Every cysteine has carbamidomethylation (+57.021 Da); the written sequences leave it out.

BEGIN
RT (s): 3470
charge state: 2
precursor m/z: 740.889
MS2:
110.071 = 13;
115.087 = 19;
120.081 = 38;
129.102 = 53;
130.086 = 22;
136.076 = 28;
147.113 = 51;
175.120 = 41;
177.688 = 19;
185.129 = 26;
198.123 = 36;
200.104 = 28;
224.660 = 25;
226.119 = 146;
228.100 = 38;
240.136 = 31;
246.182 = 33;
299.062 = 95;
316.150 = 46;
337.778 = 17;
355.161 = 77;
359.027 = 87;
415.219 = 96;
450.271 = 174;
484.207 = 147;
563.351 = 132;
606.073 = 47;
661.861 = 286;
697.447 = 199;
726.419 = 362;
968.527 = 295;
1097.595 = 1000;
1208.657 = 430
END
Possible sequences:
- ASPQEEIYIGFVK	0.99
Modified residues: none
Molecular formula: C69H105N15O21
Theoretical neutral mass: 1479.7609 Da
Species: Chlamydomonas reinhardtii
Order taken from the database: A1-S2, P3-Q4, E6-I7, G10-F11
Annotation: y9 (1097.595), y6 (726.419), y8 (968.527), y11++ (661.861), y4 (450.271), int. PQEE (484.207), int. PQ (226.119), y5 (563.351), int. PQE (355.161), y1-H2O (129.102), y1 (147.113), imm F (120.081), int. PQ-CO (198.123), y2 (246.182), imm Y (136.076), y1-NH3 (130.086)

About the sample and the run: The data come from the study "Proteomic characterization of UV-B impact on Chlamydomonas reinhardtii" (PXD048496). The sample was taken from Chlamydomonas reinhardtii. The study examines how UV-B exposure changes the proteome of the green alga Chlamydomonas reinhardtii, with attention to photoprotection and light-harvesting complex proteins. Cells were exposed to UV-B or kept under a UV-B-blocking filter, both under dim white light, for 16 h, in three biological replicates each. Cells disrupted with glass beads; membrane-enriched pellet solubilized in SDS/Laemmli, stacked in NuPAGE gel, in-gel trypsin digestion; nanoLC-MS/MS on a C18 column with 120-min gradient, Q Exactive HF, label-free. Experimental condition: material: cells, membrane-enriched pellet; treatment: control (UV-B blocked); time: 16 h; medium: High Salt Medium. Protease: trypsin. Instrument | Q Exactive HF.